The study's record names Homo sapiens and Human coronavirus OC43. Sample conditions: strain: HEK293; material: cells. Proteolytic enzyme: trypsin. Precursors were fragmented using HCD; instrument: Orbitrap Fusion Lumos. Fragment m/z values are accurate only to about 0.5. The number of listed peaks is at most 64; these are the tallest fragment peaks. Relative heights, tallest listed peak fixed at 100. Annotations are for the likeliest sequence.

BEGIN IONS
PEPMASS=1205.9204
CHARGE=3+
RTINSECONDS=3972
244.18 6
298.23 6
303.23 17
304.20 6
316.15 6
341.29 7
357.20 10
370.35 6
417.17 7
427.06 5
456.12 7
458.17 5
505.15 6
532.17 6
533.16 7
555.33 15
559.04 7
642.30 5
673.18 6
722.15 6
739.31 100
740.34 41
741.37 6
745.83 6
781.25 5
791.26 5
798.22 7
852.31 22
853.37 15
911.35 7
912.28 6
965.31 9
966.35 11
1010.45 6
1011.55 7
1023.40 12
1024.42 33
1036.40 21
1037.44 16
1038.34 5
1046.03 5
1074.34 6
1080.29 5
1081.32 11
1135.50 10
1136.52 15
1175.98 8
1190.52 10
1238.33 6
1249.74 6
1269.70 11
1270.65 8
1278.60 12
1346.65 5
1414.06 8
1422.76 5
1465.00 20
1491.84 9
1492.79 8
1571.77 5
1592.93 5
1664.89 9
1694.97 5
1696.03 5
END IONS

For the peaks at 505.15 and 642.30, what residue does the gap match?
Gap 137.15: histidine (H), residue mass 137.06.

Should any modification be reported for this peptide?
Yes. The peptide carries the following: carbamidomethylation on C5 and carbamidomethylation on C8.

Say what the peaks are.
303.23: y2
505.15: y4
642.30: y5
739.31: y6
370.35: y6 2+
852.31: y7
965.31: y8
1036.40: y9
1135.50: y10
1491.84: y13
1023.40: y18 2+
1080.29: y19 2+
1190.52: y21 2+
316.15: b3
417.17: b4
791.26: b7
1136.52: b10
966.35: y17-H2O 2+ or y17-NH3 2+
740.34: y6 isotope
853.37: y7 isotope
1037.44: y9 isotope
1492.79: y13 isotope

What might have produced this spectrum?
DSITC[Carbamidomethyl]LTC[Carbamidomethyl]QGTGYIPTEQVNELVALIPHSDQR
Estimated confidence: firm

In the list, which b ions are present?
b3, b4, b7 and b10.

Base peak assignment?
The m/z 739.31 peak is y6, meaning the last 6 residues (PHSDQR), charge 1+.

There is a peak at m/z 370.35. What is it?
It is y6 2+ at m/z 370.35: the last 6 residues (PHSDQR), charge 2+.

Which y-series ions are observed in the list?
y2, y4, y5, y6, y7, y8, y9, y10, y13, y18, y19 and y21.